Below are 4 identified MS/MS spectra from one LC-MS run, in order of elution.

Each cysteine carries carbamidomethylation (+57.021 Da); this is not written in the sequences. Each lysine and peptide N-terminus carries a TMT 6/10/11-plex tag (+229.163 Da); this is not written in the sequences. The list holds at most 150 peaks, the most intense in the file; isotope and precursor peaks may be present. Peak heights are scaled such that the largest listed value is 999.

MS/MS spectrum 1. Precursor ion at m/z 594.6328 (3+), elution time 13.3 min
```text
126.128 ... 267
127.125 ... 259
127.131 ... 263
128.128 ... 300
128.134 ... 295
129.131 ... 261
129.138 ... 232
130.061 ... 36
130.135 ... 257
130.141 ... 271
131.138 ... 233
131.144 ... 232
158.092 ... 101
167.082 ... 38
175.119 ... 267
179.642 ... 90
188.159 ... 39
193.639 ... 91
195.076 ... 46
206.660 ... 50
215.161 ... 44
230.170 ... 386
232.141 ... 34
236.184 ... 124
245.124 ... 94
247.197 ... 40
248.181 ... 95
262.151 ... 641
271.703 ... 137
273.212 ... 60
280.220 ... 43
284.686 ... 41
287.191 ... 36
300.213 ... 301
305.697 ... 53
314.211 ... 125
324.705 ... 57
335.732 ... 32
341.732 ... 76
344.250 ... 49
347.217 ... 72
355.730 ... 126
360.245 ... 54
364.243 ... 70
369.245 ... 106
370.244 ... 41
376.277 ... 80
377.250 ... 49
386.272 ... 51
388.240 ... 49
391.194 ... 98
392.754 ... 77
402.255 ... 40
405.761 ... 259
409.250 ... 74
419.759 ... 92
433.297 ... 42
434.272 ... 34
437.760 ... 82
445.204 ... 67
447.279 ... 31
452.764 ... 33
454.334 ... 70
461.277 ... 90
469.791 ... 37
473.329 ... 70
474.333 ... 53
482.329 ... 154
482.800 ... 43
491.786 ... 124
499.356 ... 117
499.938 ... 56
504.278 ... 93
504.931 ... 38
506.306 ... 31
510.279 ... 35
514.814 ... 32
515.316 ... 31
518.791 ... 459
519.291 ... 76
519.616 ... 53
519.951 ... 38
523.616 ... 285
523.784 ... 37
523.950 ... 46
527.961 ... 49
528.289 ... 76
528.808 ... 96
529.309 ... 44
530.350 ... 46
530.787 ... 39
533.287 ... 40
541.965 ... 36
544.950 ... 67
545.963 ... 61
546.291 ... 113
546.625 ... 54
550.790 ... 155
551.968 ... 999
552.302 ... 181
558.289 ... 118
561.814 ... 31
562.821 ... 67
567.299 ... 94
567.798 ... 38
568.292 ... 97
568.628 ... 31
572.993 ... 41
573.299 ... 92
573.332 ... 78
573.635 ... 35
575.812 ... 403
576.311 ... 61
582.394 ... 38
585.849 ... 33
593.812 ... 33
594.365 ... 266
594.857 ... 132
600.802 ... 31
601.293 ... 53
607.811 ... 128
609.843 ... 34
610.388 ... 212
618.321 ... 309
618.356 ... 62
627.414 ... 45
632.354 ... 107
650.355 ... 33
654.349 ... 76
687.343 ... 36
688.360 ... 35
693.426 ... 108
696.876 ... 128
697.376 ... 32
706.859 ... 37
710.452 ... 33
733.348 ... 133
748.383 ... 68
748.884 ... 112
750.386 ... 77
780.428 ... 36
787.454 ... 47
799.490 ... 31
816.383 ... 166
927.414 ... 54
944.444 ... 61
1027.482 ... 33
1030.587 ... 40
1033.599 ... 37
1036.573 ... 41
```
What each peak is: [(175.119, "y1"), (262.151, "y2"), (391.194, "y3"), (504.278, "y4"), (618.321, "y5"), (733.348, "y6"), (386.272, "b1"), (193.639, "b1^2"), (499.356, "b2"), (627.414, "b3"), (314.211, "b3^2"), (158.092, "y1-NH3"), (245.124, "y2-NH3"), (601.293, "y5-NH3"), (816.383, "y7-CH4SO"), (944.444, "y8-CH4SO"), (482.329, "b2-NH3"), (610.388, "b3-NH3"), (305.697, "b3-NH3^2"), (710.452, "b4-CH4SO"), (687.343, "b9-H2O^2"), (573.299, "precursor-CH4SO^3"), (230.170, "cleaved tag"), (126.128, "reporter ion"), (127.125, "reporter ion"), (127.131, "reporter ion"), (128.128, "reporter ion"), (128.134, "reporter ion"), (129.131, "reporter ion"), (129.138, "reporter ion"), (130.135, "reporter ion"), (130.141, "reporter ion"), (131.138, "reporter ion"), (131.144, "reporter ion"), (573.635, "precursor-CH4SO^3 M+1")]
Best hit: RLQM[Oxidation]QM[Oxidation]DNLESR (99%)
Monoisotopic mass: 1780.8763 Da | Explained intensity: 40%

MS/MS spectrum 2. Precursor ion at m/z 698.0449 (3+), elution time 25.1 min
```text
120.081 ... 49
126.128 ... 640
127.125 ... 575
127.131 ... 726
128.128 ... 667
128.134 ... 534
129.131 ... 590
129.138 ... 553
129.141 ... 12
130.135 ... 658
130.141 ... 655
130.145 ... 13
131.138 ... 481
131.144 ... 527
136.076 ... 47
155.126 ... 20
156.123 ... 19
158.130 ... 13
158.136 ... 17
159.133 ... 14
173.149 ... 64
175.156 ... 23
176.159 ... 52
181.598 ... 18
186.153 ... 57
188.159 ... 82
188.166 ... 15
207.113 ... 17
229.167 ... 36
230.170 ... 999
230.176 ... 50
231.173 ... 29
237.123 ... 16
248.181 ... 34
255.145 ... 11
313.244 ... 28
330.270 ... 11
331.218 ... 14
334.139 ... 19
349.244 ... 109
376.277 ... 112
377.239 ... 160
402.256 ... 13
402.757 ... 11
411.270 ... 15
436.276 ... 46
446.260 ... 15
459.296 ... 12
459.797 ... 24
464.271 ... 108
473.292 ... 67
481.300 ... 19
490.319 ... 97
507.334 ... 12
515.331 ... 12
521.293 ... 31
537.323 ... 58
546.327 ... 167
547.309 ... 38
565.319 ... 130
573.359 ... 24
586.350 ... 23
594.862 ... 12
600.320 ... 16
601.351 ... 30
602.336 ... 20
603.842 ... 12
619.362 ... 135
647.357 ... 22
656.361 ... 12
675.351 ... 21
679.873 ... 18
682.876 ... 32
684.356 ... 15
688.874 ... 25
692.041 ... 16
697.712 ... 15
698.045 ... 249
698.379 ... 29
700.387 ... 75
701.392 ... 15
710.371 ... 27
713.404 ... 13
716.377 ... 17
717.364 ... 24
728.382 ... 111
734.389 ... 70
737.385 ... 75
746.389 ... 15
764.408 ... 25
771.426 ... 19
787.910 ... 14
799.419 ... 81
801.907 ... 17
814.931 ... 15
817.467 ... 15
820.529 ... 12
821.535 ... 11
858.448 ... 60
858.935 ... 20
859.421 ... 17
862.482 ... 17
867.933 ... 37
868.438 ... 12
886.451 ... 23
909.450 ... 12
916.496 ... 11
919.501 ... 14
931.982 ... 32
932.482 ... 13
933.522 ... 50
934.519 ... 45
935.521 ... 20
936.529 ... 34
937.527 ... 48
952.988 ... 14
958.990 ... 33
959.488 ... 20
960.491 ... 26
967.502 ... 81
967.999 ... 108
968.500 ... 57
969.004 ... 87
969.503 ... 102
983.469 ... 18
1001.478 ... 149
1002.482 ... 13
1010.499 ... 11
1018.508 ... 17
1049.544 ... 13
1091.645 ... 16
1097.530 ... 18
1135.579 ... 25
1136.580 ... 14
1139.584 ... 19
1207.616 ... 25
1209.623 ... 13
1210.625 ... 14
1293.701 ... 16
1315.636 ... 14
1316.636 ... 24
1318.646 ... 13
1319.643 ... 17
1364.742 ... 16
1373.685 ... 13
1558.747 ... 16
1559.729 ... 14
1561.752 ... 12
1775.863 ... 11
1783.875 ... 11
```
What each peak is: [(376.277, "y1"), (490.319, "y2"), (619.362, "y3"), (734.389, "y4"), (1091.645, "y5"), (546.327, "y5^2"), (603.842, "y6^2"), (1293.701, "y7"), (647.357, "y7^2"), (1364.742, "y8"), (682.876, "y8^2"), (764.408, "y9^2"), (814.931, "y10^2"), (858.448, "y11^2"), (377.239, "b1"), (464.271, "b2"), (565.319, "b3"), (728.382, "b4"), (799.419, "b5"), (886.451, "b6"), (1001.478, "b7"), (679.873, "b8^2"), (737.385, "b9^2"), (801.907, "b10^2"), (858.935, "b11^2"), (473.292, "y2-NH3"), (601.351, "y3-H2O"), (602.336, "y3-NH3"), (716.377, "y4-H2O"), (717.364, "y4-NH3"), (446.260, "b2-H2O"), (547.309, "b3-H2O"), (710.371, "b4-H2O"), (983.469, "b7-H2O"), (349.244, "a1"), (436.276, "a2"), (537.323, "a3"), (700.387, "a4"), (771.426, "a5"), (692.041, "precursor-H2O^3"), (698.045, "precursor^3"), (675.351, "int. SDKD"), (120.081, "imm(F)"), (136.076, "imm(Y)"), (230.170, "cleaved tag"), (126.128, "reporter ion"), (127.125, "reporter ion"), (127.131, "reporter ion"), (128.128, "reporter ion"), (128.134, "reporter ion"), (129.131, "reporter ion"), (129.138, "reporter ion"), (129.141, "reporter ion"), (130.135, "reporter ion"), (130.141, "reporter ion"), (130.145, "reporter ion"), (131.138, "reporter ion"), (131.144, "reporter ion"), (231.173, "cleaved tag M+1"), (698.379, "precursor^3 M+1"), (701.392, "a4 M+1"), (1002.482, "b7 M+1")]
Best hit: FSTYASDKDENK (99%)
Monoisotopic mass: 2091.1093 Da | Explained intensity: 82%

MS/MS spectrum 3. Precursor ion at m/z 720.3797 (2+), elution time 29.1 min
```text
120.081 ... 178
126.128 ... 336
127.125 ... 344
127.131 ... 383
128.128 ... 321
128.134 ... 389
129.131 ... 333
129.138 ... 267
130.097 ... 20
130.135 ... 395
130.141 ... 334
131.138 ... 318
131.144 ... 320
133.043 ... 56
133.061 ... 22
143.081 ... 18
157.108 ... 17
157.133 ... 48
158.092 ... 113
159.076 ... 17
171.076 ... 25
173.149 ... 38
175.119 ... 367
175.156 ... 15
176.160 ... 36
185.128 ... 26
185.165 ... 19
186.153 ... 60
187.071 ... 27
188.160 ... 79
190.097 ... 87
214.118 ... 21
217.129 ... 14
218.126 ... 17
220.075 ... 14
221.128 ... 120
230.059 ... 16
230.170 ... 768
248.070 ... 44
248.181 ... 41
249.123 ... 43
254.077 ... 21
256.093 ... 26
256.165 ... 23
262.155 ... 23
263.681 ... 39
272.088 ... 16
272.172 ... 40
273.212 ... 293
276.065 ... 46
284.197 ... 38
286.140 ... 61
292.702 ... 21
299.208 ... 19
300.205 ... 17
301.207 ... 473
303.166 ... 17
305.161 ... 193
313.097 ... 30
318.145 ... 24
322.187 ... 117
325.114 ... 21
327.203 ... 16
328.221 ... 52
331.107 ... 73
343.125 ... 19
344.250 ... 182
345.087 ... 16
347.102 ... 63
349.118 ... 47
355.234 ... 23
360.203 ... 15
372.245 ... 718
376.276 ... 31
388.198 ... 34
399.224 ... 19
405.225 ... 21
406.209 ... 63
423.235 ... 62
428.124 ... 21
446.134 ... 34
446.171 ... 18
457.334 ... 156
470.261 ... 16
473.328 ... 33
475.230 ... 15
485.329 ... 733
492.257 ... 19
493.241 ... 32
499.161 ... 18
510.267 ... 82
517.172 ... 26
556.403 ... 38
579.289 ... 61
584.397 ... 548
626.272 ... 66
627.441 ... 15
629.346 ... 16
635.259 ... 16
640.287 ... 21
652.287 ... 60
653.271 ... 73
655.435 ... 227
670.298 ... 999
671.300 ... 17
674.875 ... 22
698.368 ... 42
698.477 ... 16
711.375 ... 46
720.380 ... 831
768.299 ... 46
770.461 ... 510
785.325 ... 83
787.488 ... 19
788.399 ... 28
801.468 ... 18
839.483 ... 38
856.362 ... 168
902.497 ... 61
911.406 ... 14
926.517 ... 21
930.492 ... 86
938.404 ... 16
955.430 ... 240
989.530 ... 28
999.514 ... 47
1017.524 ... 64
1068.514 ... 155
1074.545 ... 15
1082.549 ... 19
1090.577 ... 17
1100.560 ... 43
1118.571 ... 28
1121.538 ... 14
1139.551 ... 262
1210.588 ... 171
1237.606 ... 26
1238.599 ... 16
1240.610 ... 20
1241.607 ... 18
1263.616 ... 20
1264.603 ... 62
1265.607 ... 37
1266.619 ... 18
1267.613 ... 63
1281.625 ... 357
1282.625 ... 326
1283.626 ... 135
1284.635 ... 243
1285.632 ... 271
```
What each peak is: [(175.119, "y1"), (322.187, "y2"), (423.235, "y3"), (510.267, "y4"), (670.298, "y5"), (785.325, "y6"), (856.362, "y7"), (955.430, "y8"), (1068.514, "y9"), (1139.551, "y10"), (301.207, "b1"), (372.245, "b2"), (485.329, "b3"), (584.397, "b4"), (655.435, "b5"), (770.461, "b6"), (930.492, "b7"), (1017.524, "b8"), (1118.571, "b9"), (157.108, "y1-H2O"), (158.092, "y1-NH3"), (305.161, "y2-NH3"), (405.225, "y3-H2O"), (406.209, "y3-NH3"), (492.257, "y4-H2O"), (493.241, "y4-NH3"), (652.287, "y5-H2O"), (653.271, "y5-NH3"), (768.299, "y6-NH3"), (938.404, "y8-NH3"), (1121.538, "y10-H2O"), (999.514, "b8-H2O"), (1100.560, "b9-H2O"), (273.212, "a1"), (344.250, "a2"), (457.334, "a3"), (556.403, "a4"), (627.441, "a5"), (902.497, "a7"), (989.530, "a8"), (1090.577, "a9"), (711.375, "precursor-H2O^2"), (720.380, "precursor^2"), (157.133, "int. AI-CO"), (159.076, "int. AD-CO"), (185.128, "int. AI"), (187.071, "int. AD"), (220.075, "int. CS-CO"), (221.128, "int. TF-CO"), (230.059, "int. CS-H2O"), (248.070, "int. CS"), (249.123, "int. TF"), (276.065, "int. DC"), (284.197, "int. AIV"), (286.140, "int. VAD"), (331.107, "int. CST-H2O"), (347.102, "int. ADC"), (349.118, "int. CST"), (355.234, "int. AIVA"), (399.224, "int. IVAD"), (446.171, "int. VADC"), (120.081, "imm(F)"), (133.043, "imm(C(cam))"), (230.170, "cleaved tag"), (126.128, "reporter ion"), (127.125, "reporter ion"), (127.131, "reporter ion"), (128.128, "reporter ion"), (128.134, "reporter ion"), (129.131, "reporter ion"), (129.138, "reporter ion"), (130.135, "reporter ion"), (130.141, "reporter ion"), (131.138, "reporter ion"), (131.144, "reporter ion"), (671.300, "y5 M+1")]
Best hit: AAIVADCSTFR (99%)
Monoisotopic mass: 1438.7441 Da | Explained intensity: 80%

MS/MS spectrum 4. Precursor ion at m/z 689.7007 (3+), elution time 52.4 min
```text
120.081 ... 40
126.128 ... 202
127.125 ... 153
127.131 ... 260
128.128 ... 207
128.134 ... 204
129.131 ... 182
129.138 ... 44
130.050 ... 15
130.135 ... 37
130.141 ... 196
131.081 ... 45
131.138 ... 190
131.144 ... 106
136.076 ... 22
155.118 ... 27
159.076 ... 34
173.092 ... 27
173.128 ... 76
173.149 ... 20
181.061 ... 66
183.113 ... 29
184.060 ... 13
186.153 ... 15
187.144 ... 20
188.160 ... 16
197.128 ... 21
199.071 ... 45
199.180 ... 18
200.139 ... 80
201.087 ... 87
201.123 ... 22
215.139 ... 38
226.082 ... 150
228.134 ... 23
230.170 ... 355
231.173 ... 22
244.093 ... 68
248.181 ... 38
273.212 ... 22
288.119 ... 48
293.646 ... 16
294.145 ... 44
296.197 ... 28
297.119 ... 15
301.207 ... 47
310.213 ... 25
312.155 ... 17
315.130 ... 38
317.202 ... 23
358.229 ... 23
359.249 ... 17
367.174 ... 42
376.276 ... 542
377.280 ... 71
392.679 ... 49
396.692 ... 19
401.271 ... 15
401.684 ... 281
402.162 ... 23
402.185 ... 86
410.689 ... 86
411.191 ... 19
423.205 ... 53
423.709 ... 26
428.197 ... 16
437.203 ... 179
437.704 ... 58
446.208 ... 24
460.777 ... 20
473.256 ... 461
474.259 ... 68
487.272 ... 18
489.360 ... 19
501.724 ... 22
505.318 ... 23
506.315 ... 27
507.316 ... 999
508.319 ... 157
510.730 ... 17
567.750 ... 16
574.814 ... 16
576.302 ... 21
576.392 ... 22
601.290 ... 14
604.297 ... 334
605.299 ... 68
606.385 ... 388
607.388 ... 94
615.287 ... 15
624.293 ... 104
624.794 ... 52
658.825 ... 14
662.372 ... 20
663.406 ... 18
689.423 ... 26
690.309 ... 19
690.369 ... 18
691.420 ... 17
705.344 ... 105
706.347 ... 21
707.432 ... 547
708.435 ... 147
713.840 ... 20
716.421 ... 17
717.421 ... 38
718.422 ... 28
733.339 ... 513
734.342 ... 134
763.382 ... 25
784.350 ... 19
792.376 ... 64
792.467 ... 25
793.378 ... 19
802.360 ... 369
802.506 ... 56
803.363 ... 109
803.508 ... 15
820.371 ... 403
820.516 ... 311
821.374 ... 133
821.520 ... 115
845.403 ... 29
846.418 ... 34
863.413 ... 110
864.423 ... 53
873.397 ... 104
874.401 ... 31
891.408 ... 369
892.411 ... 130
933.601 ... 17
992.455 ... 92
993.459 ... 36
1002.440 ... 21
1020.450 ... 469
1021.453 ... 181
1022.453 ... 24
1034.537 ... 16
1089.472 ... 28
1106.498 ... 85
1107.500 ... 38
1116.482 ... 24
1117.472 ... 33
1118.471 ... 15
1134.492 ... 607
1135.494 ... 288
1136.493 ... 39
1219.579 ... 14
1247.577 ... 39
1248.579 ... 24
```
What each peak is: [(376.276, "y1"), (507.316, "y2"), (606.385, "y3"), (707.432, "y4"), (820.516, "y5"), (933.601, "y6"), (301.207, "b1"), (358.229, "b2"), (473.256, "b3"), (604.297, "b4"), (733.339, "b5"), (820.371, "b6"), (891.408, "b7"), (1020.450, "b8"), (1134.492, "b9"), (1247.577, "b10"), (359.249, "y1-NH3"), (689.423, "y4-H2O"), (802.506, "y5-H2O"), (802.360, "b6-H2O"), (873.397, "b7-H2O"), (1002.440, "b8-H2O"), (1116.482, "b9-H2O"), (1117.472, "b9-NH3"), (273.212, "a1"), (576.302, "a4"), (705.344, "a5"), (792.376, "a6"), (863.413, "a7"), (992.455, "a8"), (1106.498, "a9"), (1219.579, "a10"), (131.081, "int. SA-CO"), (159.076, "int. SA"), (173.092, "int. AE-CO"), (173.128, "int. TV-CO"), (183.113, "int. TV-H2O"), (187.144, "int. LT-CO"), (197.128, "int. LT-H2O"), (200.139, "int. NI-CO"), (201.087, "int. AE"), (201.123, "int. TV"), (215.139, "int. LT"), (226.082, "int. EN-H2O"), (228.134, "int. NI"), (244.093, "int. EN"), (288.119, "int. ESA"), (297.119, "int. AEN-H2O"), (315.130, "int. AEN"), (402.162, "int. SAEN"), (230.170, "cleaved tag"), (126.128, "reporter ion"), (127.125, "reporter ion"), (127.131, "reporter ion"), (128.128, "reporter ion"), (128.134, "reporter ion"), (129.131, "reporter ion"), (129.138, "reporter ion"), (130.135, "reporter ion"), (130.141, "reporter ion"), (131.138, "reporter ion"), (131.144, "reporter ion"), (231.173, "cleaved tag M+1"), (377.280, "y1 M+1"), (474.259, "b3 M+1"), (508.319, "y2 M+1"), (605.299, "b4 M+1"), (607.388, "y3 M+1"), (706.347, "a5 M+1"), (708.435, "y4 M+1"), (734.342, "b5 M+1"), (793.378, "a6 M+1"), (803.363, "b6-H2O M+1"), (803.508, "y5-H2O M+1"), (821.374, "b6 M+1"), (821.520, "y5 M+1"), (864.423, "a7 M+1"), (874.401, "b7-H2O M+1"), (892.411, "b7 M+1"), (993.459, "a8 M+1"), (1021.453, "b8 M+1"), (1022.453, "b8 M+2"), (1107.500, "a9 M+1"), (1118.471, "b9-NH3 M+1"), (1135.494, "b9 M+1"), (1136.493, "b9 M+2"), (1248.579, "b10 M+1")]
Best hit: AGDMESAENILTVMK (99%)
Monoisotopic mass: 2066.0794 Da | Explained intensity: 85% | Taxon: Rattus norvegicus

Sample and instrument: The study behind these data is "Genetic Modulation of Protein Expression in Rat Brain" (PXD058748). Source organism: Rattus norvegicus. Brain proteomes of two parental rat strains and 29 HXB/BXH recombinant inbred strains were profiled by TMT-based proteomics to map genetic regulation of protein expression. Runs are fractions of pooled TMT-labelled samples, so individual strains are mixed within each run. Experimental condition: material: whole brain. Protease: trypsin. The spectra come from Orbitrap Fusion, and fragmentation was by HCD.